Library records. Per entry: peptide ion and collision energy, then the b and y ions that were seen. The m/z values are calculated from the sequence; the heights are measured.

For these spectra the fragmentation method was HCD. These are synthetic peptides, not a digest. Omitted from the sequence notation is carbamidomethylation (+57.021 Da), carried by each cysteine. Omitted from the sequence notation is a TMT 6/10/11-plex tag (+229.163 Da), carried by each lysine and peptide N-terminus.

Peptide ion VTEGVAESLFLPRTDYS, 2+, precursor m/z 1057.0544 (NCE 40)
(269.113;50) "y2"
(329.239;999) "b1"
(430.286;300) "b2"
(559.329;360) "b3"
(616.350;539) "b4"
(715.419;539) "b5"
(738.342;280) "y6"
(786.456;290) "b6"
(851.426;80) "y7"
(865.488;20) "b14^2"
(915.498;250) "b7"
(923.001;140) "b15^2"
(998.494;60) "y8"
(1002.531;320) "b8"
(1004.533;20) "b16^2"
(1111.578;50) "y9"
(1115.615;120) "b9"
(1198.610;180) "y10"
(1262.683;80) "b10"
(1327.653;40) "y11"
(1375.767;30) "b11"
(1398.690;70) "y12"
(1497.758;20) "y13"
(1554.780;70) "y14"
(1784.870;30) "y16"

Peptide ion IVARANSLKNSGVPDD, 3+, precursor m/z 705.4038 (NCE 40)
(134.045;20) "y1"
(249.072;190) "y2"
(335.234;70) "b4^2"
(343.254;240) "b1"
(346.124;999) "y3"
(427.774;20) "b6^2"
(442.323;140) "b2"
(445.193;30) "y4"
(471.290;40) "b7^2"
(513.360;90) "b3"
(527.832;10) "b8^2"
(669.461;20) "b4"
(706.461;50) "b9^2"
(763.483;70) "b10^2"
(806.999;220) "b11^2"
(835.509;400) "b12^2"
(854.541;30) "b6"
(885.044;50) "b13^2"
(886.479;20) "y15^2"
(941.573;10) "b7"
(1054.657;40) "b8"

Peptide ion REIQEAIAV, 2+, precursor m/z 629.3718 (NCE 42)
(118.086;110) "y1"
(189.123;130) "y2"
(378.732;190) "b4^2"
(386.271;50) "b1"
(443.253;999) "b5^2"
(478.772;619) "b6^2"
(515.314;30) "b2"
(535.314;100) "b7^2"
(570.832;30) "b8^2"
(628.398;40) "b3"
(756.457;50) "b4"
(885.499;310) "b5"
(956.536;230) "b6"
(1069.620;20) "b7"

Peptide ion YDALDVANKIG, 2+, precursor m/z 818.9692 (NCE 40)
(366.234;60) "y5^2"
(393.234;260) "b1"
(508.260;999) "b2"
(546.381;180) "y3"
(579.298;370) "b3"
(660.424;220) "y4"
(692.382;210) "b4"
(724.911;130) "b9^2"
(731.461;230) "y5"
(781.453;30) "b10^2"
(807.409;979) "b5"
(830.530;240) "y6"
(906.477;190) "b6"
(945.557;80) "y7"
(977.514;120) "b7"
(1058.641;40) "y8"
(1091.557;80) "b8"
(1129.678;60) "y9"

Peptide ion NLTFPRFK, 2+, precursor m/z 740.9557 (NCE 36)
(344.213;519) "b1"
(376.276;809) "y1"
(388.753;70) "y4^2"
(457.297;300) "b2"
(462.287;60) "y5^2"
(479.787;80) "b6^2"
(512.811;40) "y6^2"
(523.344;999) "y2"
(553.321;30) "b7^2"
(558.345;370) "b3"
(569.353;50) "y7^2"
(705.413;300) "b4"
(776.498;250) "y4"
(923.566;150) "y5"
(958.567;70) "b6"
(1024.614;350) "y6"
(1105.636;40) "b7"
(1137.698;250) "y7"

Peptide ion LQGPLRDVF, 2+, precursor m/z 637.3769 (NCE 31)
(166.086;50) "y1"
(265.155;20) "y2"
(343.254;240) "b1"
(447.790;170) "b6^2"
(471.313;230) "b2"
(505.303;999) "b7^2"
(528.334;180) "b3"
(536.283;20) "y4"
(554.837;310) "b8^2"
(625.387;20) "b4"
(649.367;10) "y5"
(738.471;160) "b5"
(746.420;70) "y6"
(803.441;250) "y7"
(931.500;300) "y8"
(1009.599;10) "b7"

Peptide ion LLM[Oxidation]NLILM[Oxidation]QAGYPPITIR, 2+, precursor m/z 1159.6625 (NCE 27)
(175.119;160) "y1"
(288.203;40) "y2"
(343.254;140) "b1"
(389.251;170) "y3"
(456.338;120) "b2"
(599.388;70) "y5"
(603.374;80) "b3"
(696.440;999) "y6"
(717.417;60) "b4"
(830.501;140) "b5"
(859.504;60) "y7"
(916.525;200) "y8"
(943.585;200) "b6"
(987.562;110) "y9"
(1056.669;140) "b7"
(1115.621;110) "y10"
(1203.704;50) "b8"
(1262.656;80) "y11"
(1331.763;40) "b9"
(1375.740;120) "y12"
(1402.800;50) "b10"
(1488.824;60) "y13"
(1622.885;200) "b12"

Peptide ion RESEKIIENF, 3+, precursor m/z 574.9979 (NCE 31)
(166.086;500) "y1"
(544.827;250) "b5^2"
(601.369;749) "b6^2"
(657.911;749) "b7^2"
(722.432;999) "b8^2"
(779.454;749) "b9^2"

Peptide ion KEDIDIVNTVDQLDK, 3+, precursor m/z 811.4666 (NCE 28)
(358.739;40) "b2^2"
(366.726;10) "y4^2"
(376.276;400) "y1"
(416.252;400) "b3^2"
(472.794;50) "b4^2"
(473.774;10) "y6^2"
(491.303;420) "y2"
(524.298;20) "y7^2"
(530.308;999) "b5^2"
(581.319;20) "y8^2"
(586.850;549) "b6^2"
(604.387;250) "y3"
(630.854;10) "y9^2"
(636.384;639) "b7^2"
(693.406;400) "b8^2"
(732.445;200) "y4"
(743.930;380) "b9^2"
(793.464;150) "b10^2"
(831.498;30) "b3"
(847.472;370) "y5"
(850.977;220) "b11^2"
(915.006;110) "b12^2"
(946.541;90) "y6"
(971.549;40) "b13^2"
(1029.062;40) "b14^2"
(1047.588;60) "y7"
(1059.609;30) "b5"
(1161.631;80) "y8"
(1172.693;30) "b6"
(1260.700;20) "y9"
(1271.761;30) "b7"
(1373.784;10) "y10"